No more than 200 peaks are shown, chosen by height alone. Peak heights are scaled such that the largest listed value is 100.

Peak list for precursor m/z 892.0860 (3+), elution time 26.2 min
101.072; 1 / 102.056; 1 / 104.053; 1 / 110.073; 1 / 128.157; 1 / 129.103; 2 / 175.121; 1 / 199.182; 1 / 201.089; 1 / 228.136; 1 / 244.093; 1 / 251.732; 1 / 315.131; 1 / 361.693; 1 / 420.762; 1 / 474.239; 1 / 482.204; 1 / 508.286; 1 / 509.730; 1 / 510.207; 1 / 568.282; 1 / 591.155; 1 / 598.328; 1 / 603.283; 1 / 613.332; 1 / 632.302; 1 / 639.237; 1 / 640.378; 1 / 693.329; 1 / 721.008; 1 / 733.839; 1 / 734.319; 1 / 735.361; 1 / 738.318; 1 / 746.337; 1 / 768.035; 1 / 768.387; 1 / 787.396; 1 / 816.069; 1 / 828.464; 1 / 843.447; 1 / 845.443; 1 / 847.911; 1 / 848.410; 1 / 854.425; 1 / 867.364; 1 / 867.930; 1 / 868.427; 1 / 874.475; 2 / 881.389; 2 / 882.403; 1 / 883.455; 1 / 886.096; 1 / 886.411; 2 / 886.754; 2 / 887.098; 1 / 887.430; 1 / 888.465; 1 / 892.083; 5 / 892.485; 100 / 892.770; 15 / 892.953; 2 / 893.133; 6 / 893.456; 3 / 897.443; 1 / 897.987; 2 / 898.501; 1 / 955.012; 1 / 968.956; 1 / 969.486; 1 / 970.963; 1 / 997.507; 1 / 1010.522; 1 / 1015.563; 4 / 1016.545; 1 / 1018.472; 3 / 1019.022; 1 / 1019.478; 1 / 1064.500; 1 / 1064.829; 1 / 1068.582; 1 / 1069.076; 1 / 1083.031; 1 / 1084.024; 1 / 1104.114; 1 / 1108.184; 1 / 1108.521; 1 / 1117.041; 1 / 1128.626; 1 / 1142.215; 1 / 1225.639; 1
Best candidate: DAEGHEVELTKGNYLHFMESPDR 99%
Modifications: none
Bond coverage: 11 of 22
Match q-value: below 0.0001
Source protein: Oligopeptidase F (DEACI_1797, A0A8S0WN92)
Location: 189-211
Precursor neutral mass: 2673.236 Da
Order not fixed by the main ion series: D1-H5, T10-L15, S20-D22
Peak labels: 175.121 = y1 +R, 474.239 = y4 +SPD, 603.283 = y5 +E, 734.319 = y6 +M, 881.389 = y7 +F, 509.730 = y8(2+) +H, 847.911 = y14(2+), 968.956 = y16(2+) +EL, 1083.031 = y18(2+) +EV, 510.207 = b5, 639.237 = b6 +E, 738.318 = b7 +V, 867.364 = b8 +E, 897.443 = b16(2+), 970.963 = b17(2+) +F, 482.204 = a5, 886.096 = parent-H2O(3+), 886.411 = parent-NH3(3+), 892.083 = parent(3+), 102.056 = imm(E), 104.053 = imm(M), 110.073 = imm(H), 848.410 = y14(2+) M+1

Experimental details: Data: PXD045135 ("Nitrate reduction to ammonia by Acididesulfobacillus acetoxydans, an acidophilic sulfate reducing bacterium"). The sample comes from Acididesulfobacillus acetoxydans. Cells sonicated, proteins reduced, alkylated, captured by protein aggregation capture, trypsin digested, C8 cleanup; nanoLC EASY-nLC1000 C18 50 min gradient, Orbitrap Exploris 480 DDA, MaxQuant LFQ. Experimental condition: strain: DSM 29876; material: cells; medium: anoxic basal medium with glycerol and yeast extract; time: mid-exponential phase; treatment: nitrate as electron acceptor (20 mM nitrate). Proteolysis: trypsin. Fragmentation by HCD; spectra measured on Orbitrap Exploris 480.